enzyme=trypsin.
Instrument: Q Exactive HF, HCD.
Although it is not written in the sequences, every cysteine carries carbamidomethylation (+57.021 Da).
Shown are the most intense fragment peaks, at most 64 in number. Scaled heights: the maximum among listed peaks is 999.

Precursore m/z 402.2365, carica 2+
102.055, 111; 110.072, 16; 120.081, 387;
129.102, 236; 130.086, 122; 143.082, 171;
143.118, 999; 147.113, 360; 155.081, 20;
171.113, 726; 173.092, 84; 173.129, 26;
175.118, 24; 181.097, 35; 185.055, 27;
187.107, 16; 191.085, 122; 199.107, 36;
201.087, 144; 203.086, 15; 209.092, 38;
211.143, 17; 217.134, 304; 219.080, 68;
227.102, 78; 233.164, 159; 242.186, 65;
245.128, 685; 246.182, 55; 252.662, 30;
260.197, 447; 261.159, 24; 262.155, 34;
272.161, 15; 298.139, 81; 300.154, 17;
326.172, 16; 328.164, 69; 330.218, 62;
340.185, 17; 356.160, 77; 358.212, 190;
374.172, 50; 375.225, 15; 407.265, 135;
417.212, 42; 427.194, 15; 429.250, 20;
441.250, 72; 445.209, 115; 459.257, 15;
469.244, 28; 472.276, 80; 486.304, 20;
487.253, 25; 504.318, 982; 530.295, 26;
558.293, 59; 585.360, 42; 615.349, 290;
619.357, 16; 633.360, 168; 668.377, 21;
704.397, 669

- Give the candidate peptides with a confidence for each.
  * VAEPFIK (secure, 99%)

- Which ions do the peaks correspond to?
  143.118 a2 | 504.318 y4 | 171.113 b2 | 245.128 internal-PF | 704.397 y6 | 260.197 y2 | 120.081 imm F | 147.113 y1 | 217.134 internal-PF-28 | 615.349 y5-18 | 129.102 y1-18 | 358.212 internal-PFI | 633.360 y5 | 233.164 internal-FI-28 | 201.087 internal-AE | 407.265 y3 | 130.086 y1-17 | 445.209 internal-AEPF | 102.055 imm E | 173.092 internal-AE-28 | 298.139 internal-AEP | 227.102 internal-EP | 356.160 internal-EPF-18 | 242.186 y2-18 | 374.172 internal-EPF | 209.092 internal-EP-18 | 199.107 internal-EP-28 | 252.662 y4^2 | 487.253 internal-EPFI | 261.159 internal-FI | 486.304 y4-18 | 300.154 b3 | 272.161 a3